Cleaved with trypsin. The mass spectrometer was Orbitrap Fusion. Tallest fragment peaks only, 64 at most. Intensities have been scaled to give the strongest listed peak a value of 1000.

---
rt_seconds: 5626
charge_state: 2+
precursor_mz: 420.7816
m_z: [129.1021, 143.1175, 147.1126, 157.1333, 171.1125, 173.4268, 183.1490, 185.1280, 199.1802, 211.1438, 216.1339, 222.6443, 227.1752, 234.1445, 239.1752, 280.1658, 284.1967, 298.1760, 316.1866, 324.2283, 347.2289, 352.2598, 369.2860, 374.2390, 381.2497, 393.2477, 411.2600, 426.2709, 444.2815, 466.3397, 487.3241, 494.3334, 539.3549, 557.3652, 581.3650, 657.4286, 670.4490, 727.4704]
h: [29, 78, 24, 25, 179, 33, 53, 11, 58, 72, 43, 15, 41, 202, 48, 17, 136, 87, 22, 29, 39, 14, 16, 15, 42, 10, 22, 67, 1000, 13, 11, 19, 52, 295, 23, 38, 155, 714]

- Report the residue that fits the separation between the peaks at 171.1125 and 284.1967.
  Difference 113.0842, in line with leucine or isoleucine (L/I) (residue mass 113.0841).

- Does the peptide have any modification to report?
  No, none.

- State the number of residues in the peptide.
  Residues: 8.

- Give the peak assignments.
  m/z 129.1021: y1-H2O
m/z 143.1175: a2
m/z 147.1126: y1
m/z 171.1125: b2
m/z 183.1490: int LP-CO
m/z 199.1802: int IL-CO
m/z 211.1438: int LP
m/z 216.1339: y2-H2O
m/z 222.6443: y4++
m/z 227.1752: int IL
m/z 234.1445: y2
m/z 280.1658: int PLS-H2O
m/z 284.1967: b3
m/z 298.1760: int PLS
m/z 324.2283: int ILP
m/z 347.2289: y3
m/z 381.2497: int GILP
m/z 411.2600: int LPLS
m/z 426.2709: y4-H2O
m/z 444.2815: y4
m/z 466.3397: a5
m/z 494.3334: b5
m/z 539.3549: y5-H2O
m/z 557.3652: y5
m/z 670.4490: y6
m/z 727.4704: y7

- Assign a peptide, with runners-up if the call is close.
  #1 IGILPLSK: very strong, 99%

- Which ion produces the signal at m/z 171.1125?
  You are looking at b2 at m/z 171.1125, which corresponds to the first 2 residues (IG), charge 1+.

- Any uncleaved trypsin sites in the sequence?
  No, none.

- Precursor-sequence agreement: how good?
  Against the calculated m/z of 420.7813, the error is +0.7 ppm.